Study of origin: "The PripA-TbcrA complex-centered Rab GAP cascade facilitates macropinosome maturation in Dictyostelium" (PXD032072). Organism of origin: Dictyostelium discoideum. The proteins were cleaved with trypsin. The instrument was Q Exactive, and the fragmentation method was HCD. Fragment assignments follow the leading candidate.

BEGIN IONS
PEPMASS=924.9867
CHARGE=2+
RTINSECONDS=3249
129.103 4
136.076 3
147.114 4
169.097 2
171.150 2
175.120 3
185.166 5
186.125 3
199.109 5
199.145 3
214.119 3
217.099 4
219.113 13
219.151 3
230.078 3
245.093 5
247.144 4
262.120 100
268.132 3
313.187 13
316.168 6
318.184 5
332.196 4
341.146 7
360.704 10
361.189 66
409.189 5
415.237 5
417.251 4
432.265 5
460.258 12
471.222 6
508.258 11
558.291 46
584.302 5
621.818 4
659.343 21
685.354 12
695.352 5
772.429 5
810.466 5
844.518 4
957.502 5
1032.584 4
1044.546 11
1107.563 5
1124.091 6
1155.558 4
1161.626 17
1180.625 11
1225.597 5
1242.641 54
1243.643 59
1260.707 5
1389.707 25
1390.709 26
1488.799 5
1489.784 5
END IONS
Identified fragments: y1 +K at 147.114, y3 +NA at 332.196, y5 +PE at 558.291, y6 +T at 659.343, y7 +I at 772.429, y9 +GQ at 957.502, y10 +S at 1044.546, y12 +PT at 1242.641, y12++ at 621.818, y13 +F at 1389.707, y13++ at 695.352, b2 +FN at 262.120, b3 +V at 361.189, b4 +V at 460.258, y1-H2O at 129.103, y12-NH3 at 1225.597, b2-NH3 at 245.093, a4 at 432.265, int. VV-CO at 171.150, int. NV-CO at 186.125, int. PT at 199.109, int. VV at 199.145, int. NV at 214.119, int. VF-CO at 219.151, int. VF at 247.144, int. NVV at 313.187, int. PEN at 341.146, int. PTSGQ at 471.222, y12 13C at 1243.643, y13 13C at 1390.709
Top candidate: FNVVFPTSGQITPENAK
Estimated confidence: 99%
Modifications: none
Elemental formula: C84H129N21O26
Precursor error: +9.2 ppm
Explained intensity: 75%
Bond coverage: 11 of 16
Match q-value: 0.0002
Protein: Heat shock protein (ddj1, Q54VQ1)
Protein positions: 332-348
Neutral mass: 1847.959 Da